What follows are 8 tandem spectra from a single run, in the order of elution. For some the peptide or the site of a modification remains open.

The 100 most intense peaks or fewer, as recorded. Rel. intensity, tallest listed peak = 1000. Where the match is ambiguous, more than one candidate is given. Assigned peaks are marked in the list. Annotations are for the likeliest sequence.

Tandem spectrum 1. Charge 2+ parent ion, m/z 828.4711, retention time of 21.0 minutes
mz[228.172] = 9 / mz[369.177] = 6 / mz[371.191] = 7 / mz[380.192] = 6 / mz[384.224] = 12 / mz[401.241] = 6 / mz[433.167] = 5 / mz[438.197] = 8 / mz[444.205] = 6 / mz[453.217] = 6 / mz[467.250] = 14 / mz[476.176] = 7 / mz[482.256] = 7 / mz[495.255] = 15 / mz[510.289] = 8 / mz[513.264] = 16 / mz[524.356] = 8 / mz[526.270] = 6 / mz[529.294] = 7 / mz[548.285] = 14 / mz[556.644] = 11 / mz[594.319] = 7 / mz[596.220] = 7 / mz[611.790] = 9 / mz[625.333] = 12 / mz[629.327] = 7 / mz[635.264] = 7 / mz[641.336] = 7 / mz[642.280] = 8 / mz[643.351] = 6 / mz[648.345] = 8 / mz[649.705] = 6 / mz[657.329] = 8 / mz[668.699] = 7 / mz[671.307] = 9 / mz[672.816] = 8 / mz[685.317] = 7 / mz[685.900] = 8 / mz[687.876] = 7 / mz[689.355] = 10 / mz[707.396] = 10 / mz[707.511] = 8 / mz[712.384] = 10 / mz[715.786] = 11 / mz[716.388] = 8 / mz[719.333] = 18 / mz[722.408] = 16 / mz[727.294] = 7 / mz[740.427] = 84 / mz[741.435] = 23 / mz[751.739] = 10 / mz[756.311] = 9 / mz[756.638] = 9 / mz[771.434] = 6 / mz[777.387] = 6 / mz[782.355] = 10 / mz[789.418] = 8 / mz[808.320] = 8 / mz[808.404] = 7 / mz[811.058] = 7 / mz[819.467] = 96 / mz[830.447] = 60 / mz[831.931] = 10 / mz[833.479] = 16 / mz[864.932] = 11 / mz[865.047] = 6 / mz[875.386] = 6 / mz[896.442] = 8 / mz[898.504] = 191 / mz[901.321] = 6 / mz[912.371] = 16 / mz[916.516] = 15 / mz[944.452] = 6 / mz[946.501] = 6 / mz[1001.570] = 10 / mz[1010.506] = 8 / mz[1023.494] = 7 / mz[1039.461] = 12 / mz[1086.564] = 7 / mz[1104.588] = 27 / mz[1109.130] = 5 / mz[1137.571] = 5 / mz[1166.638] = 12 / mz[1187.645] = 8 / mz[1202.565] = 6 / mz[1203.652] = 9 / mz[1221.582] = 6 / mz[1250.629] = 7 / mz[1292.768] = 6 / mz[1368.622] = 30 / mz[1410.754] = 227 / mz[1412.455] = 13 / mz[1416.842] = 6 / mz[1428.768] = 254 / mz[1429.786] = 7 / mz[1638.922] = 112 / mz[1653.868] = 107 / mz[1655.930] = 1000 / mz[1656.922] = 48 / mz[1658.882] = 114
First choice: unassigned
Precursor neutral mass: 1654.928 Da

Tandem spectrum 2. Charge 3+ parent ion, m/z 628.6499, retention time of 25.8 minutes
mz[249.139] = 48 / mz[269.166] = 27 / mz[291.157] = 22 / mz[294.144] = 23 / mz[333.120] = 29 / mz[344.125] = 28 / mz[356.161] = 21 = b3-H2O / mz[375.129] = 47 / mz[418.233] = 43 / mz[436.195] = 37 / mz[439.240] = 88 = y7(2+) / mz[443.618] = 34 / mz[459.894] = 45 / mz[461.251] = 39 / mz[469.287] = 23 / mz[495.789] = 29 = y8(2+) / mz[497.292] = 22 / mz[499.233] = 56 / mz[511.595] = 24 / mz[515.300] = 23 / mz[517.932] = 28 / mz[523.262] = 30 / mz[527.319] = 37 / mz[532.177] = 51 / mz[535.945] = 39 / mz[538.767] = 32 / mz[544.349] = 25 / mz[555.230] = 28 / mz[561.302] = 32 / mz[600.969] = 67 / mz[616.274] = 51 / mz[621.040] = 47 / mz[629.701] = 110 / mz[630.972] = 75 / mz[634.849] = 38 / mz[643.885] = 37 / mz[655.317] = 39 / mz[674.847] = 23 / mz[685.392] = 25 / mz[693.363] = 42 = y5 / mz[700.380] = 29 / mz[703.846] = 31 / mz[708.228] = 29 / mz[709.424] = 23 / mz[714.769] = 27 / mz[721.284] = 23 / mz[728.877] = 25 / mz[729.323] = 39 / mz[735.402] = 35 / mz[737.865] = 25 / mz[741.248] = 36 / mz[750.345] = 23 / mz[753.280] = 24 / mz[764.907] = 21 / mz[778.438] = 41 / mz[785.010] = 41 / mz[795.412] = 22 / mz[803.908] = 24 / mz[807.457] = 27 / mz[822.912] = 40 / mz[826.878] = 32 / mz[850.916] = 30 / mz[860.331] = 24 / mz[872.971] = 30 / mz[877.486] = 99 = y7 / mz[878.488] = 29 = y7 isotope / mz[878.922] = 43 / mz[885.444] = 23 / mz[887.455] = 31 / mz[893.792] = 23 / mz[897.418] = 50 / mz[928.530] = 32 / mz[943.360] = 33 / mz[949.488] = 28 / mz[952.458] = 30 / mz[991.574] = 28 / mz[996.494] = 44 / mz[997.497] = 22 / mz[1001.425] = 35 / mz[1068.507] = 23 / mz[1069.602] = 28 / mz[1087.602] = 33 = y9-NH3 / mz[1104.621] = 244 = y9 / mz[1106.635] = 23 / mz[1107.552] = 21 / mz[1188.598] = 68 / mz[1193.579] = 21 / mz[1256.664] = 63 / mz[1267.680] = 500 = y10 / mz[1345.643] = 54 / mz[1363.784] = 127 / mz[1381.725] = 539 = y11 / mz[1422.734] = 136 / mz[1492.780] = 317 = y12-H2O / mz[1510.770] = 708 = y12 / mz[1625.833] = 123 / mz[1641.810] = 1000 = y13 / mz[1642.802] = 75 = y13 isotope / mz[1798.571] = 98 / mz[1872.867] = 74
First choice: EIMENYNIALRW[Dioxidation]TAK (prob. 0.80)
Precursor neutral mass: 1882.928 Da

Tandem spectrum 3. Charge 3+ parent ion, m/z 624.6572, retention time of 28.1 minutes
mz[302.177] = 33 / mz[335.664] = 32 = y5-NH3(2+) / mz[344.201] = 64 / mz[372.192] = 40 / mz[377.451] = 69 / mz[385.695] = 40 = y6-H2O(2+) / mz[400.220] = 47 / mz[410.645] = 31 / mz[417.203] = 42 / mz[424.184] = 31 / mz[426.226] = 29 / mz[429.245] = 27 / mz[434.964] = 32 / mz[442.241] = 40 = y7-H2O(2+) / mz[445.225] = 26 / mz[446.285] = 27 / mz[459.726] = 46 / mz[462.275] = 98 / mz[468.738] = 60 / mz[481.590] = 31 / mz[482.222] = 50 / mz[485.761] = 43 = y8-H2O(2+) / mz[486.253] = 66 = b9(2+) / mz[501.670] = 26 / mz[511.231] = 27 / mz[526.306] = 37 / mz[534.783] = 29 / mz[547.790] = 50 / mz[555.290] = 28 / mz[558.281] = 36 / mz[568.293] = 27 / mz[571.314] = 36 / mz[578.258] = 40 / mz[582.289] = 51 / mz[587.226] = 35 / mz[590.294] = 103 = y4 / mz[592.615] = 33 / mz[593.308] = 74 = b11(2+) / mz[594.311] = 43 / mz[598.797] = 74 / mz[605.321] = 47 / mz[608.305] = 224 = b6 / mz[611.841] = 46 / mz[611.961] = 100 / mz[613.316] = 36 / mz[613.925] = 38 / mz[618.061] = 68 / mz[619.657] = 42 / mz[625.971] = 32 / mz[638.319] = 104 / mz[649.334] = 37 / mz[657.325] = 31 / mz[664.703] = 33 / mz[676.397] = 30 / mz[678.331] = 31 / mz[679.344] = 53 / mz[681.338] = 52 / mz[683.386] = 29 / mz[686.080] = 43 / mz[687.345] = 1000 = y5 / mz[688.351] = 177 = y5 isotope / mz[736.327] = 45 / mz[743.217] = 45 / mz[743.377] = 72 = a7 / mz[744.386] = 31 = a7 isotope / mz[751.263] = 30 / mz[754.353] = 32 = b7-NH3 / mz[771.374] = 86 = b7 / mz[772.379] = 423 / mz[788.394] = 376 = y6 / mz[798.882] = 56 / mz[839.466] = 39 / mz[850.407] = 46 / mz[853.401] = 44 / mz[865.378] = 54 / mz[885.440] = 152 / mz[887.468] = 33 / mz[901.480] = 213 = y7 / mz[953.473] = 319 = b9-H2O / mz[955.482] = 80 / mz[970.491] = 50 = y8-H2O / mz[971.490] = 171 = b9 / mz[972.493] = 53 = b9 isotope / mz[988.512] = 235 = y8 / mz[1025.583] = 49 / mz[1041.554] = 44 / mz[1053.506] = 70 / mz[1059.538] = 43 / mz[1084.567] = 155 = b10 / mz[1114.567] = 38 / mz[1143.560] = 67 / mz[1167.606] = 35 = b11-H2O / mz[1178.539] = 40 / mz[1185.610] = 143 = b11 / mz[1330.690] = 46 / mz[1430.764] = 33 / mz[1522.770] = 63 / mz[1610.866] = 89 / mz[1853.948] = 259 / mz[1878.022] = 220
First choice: KYAASSYLSLTPEQWK (prob. 0.90)
Precursor mass error: +1.7 ppm; Explained intensity: 47%; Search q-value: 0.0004; Precursor neutral mass: 1870.950 Da

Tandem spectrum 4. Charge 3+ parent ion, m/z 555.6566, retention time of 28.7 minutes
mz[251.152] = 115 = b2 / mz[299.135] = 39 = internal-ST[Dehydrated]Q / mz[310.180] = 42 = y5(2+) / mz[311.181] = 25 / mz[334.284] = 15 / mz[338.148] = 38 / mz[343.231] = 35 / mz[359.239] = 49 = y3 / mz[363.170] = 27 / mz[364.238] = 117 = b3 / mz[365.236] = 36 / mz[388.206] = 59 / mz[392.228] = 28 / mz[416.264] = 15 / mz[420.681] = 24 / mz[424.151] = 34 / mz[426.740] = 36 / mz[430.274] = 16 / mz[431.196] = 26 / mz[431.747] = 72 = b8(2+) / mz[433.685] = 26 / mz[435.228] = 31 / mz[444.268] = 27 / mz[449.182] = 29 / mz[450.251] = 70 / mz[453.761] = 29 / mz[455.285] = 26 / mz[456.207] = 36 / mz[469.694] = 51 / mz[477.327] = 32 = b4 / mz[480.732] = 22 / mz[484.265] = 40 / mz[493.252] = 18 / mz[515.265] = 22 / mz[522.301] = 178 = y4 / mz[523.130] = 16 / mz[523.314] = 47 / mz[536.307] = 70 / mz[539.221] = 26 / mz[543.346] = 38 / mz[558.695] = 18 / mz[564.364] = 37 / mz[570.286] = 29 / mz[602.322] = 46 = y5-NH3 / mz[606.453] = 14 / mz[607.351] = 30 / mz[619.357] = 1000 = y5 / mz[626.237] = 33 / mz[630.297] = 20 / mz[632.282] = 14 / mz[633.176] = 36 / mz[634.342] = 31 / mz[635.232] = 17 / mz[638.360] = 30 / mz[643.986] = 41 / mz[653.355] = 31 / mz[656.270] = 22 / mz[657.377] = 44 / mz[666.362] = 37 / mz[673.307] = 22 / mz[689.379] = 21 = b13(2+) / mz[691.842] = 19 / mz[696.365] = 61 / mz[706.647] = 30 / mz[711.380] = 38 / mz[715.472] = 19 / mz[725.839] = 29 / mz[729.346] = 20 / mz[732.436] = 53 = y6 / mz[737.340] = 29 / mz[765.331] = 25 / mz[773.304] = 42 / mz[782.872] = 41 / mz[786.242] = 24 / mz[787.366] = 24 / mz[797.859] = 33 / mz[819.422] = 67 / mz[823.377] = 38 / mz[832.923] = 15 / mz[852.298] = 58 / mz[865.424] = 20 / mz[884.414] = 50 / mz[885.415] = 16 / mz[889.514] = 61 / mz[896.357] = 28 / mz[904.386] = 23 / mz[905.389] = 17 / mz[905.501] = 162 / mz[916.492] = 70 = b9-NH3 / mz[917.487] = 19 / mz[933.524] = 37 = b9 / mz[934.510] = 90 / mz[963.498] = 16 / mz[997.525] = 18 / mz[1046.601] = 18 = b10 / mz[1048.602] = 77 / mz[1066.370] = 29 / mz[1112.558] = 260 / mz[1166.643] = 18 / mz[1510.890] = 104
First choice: IHLIST[Dehydrated]QSAIPYALR (prob. 0.35) / IHLIS[Dehydrated]TQSAIPYALR (prob. 0.25) / IHLISTQS[Dehydrated]AIPYALR (prob. 0.25)
Protein match: Fibrinogen gamma chain (FGG, P02679); Precursor neutral mass: 1663.948 Da

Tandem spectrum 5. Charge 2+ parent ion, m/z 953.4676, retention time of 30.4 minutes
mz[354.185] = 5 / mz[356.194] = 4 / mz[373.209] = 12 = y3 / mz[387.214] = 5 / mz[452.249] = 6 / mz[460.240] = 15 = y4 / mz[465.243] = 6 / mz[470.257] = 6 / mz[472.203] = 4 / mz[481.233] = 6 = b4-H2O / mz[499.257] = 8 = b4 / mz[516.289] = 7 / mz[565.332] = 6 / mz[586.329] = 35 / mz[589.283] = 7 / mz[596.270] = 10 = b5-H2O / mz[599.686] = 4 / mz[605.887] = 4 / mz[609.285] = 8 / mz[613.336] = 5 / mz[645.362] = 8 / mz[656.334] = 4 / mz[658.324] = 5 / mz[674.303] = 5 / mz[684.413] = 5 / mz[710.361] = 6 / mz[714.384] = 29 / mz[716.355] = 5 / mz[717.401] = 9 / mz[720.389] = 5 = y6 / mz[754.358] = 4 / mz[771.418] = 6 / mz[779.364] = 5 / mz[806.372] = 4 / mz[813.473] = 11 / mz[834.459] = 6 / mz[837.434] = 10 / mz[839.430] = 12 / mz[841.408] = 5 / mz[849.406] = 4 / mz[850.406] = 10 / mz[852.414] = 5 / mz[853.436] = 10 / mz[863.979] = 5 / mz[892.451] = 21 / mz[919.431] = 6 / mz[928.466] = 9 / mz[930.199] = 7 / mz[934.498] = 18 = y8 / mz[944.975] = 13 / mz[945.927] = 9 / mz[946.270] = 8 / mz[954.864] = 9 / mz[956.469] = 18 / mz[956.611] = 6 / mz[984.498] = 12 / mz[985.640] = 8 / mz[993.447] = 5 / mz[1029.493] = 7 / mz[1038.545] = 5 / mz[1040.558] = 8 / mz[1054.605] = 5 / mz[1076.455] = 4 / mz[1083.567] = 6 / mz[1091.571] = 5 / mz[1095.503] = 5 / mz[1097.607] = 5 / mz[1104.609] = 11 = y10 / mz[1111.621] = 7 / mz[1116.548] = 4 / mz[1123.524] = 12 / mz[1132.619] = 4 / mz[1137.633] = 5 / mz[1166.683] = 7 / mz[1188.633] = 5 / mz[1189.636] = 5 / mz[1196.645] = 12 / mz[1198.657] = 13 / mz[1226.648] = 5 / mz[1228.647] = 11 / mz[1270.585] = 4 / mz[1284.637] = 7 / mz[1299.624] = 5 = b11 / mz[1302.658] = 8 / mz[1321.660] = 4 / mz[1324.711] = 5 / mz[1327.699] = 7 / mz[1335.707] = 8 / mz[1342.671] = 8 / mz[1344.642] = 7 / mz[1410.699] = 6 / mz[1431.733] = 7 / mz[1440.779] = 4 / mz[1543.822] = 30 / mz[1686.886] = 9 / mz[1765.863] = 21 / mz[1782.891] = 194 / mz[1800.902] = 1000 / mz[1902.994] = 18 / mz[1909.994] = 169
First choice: EQLQDM[Carbamidomethyl]GLVDLFSPEK (prob. 0.20) / [Carbamidomethyl]-EQLQDMGLVDLFSPEK (prob. 0.10) / EQLQDMGLVD[Carbamidomethyl]LFSPEK (prob. 0.10)
Precursor neutral mass: 1904.921 Da

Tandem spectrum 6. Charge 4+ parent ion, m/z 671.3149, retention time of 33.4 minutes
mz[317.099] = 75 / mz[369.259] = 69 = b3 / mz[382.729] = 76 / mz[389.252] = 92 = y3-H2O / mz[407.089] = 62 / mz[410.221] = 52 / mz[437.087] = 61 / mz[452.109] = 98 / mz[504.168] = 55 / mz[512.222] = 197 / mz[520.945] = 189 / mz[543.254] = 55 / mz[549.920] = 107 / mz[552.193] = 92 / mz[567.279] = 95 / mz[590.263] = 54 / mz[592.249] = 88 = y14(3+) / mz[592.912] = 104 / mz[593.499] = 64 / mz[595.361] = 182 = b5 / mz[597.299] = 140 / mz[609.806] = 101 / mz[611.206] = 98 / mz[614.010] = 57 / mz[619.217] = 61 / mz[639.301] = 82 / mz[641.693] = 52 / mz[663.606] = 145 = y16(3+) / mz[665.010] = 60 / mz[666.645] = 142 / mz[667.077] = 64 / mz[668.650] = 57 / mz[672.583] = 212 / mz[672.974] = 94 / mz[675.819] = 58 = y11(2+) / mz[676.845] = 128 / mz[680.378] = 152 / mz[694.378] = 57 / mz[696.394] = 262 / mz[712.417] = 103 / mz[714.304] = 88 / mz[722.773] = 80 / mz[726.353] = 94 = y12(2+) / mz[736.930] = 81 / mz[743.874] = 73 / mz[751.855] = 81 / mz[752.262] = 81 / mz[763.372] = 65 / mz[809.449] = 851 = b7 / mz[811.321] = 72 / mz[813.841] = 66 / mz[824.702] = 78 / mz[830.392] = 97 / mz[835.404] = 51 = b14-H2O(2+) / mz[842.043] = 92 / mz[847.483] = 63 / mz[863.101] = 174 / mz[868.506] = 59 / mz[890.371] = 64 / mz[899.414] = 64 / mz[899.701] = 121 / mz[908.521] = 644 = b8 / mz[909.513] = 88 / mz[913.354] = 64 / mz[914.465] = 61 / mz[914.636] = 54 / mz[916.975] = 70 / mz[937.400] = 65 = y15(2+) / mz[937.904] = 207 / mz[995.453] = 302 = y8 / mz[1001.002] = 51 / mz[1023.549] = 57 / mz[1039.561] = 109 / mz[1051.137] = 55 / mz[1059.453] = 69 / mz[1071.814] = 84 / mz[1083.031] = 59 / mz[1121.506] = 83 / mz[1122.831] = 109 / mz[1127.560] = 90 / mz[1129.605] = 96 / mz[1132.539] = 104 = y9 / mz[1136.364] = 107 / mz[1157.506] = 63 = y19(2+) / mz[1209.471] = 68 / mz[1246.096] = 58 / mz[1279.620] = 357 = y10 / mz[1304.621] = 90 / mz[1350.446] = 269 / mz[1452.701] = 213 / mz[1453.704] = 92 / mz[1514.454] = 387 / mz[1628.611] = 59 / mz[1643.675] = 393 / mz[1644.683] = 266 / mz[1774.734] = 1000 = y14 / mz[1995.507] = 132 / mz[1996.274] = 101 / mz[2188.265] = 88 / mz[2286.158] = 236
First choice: LVRPEVDVM[Dioxidation]C[Carbamidomethyl]TAFHDNEETFLK (prob. 0.35)
Precursor neutral mass: 2681.230 Da

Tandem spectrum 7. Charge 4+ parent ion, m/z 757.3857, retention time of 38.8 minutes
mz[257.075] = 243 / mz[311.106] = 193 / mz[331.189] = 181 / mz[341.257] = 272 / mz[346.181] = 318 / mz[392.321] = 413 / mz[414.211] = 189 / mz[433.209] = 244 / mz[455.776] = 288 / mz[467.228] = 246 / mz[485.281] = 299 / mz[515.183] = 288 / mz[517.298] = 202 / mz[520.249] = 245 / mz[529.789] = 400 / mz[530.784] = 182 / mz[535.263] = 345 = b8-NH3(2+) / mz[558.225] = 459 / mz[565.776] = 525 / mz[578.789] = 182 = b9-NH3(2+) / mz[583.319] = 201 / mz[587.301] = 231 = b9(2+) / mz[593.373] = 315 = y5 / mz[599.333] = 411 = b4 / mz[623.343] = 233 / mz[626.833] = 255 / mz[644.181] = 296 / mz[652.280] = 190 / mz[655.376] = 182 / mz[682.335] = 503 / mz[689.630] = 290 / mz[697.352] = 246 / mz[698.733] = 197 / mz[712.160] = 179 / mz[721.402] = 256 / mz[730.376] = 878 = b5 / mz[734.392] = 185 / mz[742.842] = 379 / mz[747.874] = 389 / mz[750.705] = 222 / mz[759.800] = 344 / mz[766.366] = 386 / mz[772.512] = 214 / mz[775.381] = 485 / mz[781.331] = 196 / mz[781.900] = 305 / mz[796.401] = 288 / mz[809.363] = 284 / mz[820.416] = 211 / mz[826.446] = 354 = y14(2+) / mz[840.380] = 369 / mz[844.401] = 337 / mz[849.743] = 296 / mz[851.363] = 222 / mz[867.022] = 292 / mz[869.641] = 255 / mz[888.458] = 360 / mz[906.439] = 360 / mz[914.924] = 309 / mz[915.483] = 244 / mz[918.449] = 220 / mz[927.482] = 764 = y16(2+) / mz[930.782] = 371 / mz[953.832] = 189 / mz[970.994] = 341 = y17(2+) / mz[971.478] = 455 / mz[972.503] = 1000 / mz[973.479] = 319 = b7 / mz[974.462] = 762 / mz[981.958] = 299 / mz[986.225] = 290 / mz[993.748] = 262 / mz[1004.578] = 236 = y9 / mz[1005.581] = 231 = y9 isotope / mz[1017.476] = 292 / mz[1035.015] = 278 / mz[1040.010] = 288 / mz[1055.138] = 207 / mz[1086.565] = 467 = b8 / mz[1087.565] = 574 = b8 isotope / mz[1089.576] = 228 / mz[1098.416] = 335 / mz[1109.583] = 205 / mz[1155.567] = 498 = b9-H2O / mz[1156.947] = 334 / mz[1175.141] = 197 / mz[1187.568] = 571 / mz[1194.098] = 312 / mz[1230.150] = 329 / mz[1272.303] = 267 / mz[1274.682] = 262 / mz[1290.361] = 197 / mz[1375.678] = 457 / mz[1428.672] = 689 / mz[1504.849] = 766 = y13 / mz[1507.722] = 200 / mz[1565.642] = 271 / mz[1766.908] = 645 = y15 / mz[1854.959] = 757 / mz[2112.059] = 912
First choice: KH[Carbamidomethyl]YLMWGLSSDFWGEKPNLSYIIGK (prob. 0.20) / K[Carbamidomethyl]HYLMWGLSSDFWGEKPNLSYIIGK (prob. 0.10)
Precursor neutral mass: 3025.514 Da

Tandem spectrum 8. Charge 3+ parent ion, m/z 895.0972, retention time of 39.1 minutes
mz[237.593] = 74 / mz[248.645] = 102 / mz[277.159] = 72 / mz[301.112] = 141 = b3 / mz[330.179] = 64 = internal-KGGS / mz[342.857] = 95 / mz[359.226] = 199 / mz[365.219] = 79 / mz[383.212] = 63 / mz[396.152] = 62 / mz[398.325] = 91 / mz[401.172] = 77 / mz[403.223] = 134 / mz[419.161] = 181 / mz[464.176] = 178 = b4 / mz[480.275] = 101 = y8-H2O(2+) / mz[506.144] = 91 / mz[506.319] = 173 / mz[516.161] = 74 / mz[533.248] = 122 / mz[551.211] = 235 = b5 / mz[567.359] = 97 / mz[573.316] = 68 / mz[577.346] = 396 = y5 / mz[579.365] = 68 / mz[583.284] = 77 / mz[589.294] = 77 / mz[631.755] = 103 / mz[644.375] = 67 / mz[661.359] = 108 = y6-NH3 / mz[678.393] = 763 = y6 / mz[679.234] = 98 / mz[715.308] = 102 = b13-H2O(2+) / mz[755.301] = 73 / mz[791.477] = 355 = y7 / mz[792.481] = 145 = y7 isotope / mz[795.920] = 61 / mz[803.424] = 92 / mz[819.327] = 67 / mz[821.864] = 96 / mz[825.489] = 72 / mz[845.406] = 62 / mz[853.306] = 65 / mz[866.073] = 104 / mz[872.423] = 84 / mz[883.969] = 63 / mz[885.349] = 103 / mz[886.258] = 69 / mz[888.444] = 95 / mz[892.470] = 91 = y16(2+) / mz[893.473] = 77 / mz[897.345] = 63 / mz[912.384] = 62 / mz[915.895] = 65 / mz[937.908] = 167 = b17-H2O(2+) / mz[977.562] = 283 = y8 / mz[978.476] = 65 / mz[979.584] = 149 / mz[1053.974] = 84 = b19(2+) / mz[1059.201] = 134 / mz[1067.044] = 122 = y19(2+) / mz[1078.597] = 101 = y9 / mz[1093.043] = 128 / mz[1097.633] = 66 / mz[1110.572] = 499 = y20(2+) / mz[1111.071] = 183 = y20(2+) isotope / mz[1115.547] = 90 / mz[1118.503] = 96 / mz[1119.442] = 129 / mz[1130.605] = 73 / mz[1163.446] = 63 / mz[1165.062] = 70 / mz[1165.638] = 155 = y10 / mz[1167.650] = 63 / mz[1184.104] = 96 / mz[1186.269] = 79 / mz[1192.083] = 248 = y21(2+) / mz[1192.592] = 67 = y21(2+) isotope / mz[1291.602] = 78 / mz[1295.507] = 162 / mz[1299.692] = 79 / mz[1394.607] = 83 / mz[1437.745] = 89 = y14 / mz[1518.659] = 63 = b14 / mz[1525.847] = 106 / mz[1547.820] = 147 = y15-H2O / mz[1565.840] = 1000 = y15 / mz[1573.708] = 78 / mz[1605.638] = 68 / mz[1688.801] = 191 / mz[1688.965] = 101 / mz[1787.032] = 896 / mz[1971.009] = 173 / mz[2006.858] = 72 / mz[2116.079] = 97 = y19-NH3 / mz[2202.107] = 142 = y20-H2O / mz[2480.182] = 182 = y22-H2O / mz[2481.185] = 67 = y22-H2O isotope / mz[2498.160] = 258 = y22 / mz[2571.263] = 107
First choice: NADYSYSVW[Dioxidation]KGGSASTWLTAFALR (prob. 0.90)
Precursor mass error: -0.6 ppm; Explained intensity: 48%; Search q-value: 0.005; Protein match: Complement C5 (C5, P01031); Precursor neutral mass: 2682.270 Da

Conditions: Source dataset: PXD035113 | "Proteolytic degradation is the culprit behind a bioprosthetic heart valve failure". Species sampled: Homo sapiens. The study asks which factors drive structural valve deterioration of bioprosthetic heart valves fixed with ethylene glycol diglycidyl ether (EGDE) instead of glutaraldehyde. Proteomes of EGDE-treated bioprosthetic valves explanted because of structural valve deterioration were compared with native aortic valves excised for calcific aortic valve disease. Peptides were generated by digestion with trypsin. Spectra from maXis.